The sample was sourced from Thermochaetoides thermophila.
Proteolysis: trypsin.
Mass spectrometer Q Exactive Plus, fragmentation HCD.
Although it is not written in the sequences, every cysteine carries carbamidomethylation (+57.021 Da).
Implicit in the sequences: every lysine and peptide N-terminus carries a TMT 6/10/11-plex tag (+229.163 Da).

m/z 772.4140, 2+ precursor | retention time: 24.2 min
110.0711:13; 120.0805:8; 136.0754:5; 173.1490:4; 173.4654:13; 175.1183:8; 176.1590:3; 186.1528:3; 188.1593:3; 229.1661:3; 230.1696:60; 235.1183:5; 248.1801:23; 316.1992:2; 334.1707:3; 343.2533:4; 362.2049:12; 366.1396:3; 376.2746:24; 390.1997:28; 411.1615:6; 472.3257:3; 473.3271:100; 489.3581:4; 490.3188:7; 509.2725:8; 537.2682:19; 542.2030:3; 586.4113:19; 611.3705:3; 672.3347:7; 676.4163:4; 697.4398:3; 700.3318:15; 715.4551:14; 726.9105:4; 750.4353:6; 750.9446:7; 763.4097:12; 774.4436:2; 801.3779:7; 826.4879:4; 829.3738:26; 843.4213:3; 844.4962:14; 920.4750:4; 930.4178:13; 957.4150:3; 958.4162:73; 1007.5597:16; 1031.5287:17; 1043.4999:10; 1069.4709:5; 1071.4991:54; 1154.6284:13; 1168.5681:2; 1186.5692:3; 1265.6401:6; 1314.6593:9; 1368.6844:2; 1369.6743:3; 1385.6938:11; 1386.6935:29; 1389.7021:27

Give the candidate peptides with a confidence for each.
CFYEELPK, 0.99

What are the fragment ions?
{"473.3271": "y2", "958.4162": "b5", "230.1696": "tag ion", "1071.4991": "b6", "390.1997": "b1", "829.3738": "b4", "376.2746": "y1", "586.4113": "y3", "537.2682": "b2", "1007.5597": "y6", "700.3318": "b3", "844.4962": "y5", "715.4551": "y4", "1154.6284": "y7", "930.4178": "a5", "362.2049": "a1", "763.4097": "parent-H2O^2", "1043.4999": "a6", "509.2725": "a2", "120.0805": "imm(F)", "801.3779": "a4", "672.3347": "a3", "136.0754": "imm(Y)", "826.4879": "y5-H2O", "697.4398": "y4-H2O"}

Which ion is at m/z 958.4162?
The peak at m/z 958.4162 is the ion b5, which here means the first 5 residues (CFYEE), charge 1+.

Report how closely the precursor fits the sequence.
With a calculated m/z of 772.4152, the error comes to -1.5 ppm.